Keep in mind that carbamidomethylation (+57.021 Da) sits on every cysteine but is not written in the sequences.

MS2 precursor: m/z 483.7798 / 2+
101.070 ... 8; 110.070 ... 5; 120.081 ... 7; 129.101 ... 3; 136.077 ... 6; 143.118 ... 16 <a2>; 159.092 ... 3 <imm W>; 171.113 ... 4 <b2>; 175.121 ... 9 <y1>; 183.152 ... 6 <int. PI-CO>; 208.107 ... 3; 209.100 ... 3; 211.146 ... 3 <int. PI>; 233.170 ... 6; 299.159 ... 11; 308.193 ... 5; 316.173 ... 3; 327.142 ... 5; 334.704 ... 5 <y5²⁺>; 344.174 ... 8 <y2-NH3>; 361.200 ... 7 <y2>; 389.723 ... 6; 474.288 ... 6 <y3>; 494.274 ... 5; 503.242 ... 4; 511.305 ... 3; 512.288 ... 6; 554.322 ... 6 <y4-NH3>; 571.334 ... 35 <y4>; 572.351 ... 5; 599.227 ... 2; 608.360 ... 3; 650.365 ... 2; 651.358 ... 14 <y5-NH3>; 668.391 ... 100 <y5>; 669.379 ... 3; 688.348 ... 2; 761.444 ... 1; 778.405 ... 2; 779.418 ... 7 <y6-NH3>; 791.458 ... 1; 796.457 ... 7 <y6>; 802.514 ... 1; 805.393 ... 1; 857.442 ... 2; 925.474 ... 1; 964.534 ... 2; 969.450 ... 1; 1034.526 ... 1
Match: GLQPPIWR
P(correct): 0.99
Alternatives: none
Modified residues: none | Formula: C46H71N13O10 | Calculated monoisotopic mass: 965.5447 Da | Protein: Zonadhesin (ZAN, P57999) | Protein's organism: Oryctolagus cuniculus

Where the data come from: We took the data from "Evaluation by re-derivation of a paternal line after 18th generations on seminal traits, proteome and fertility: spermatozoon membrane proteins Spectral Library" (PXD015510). The material is from Oryctolagus cuniculus cuniculus. Digestion: trypsin. Instrument for these spectra: TripleTOF 5600.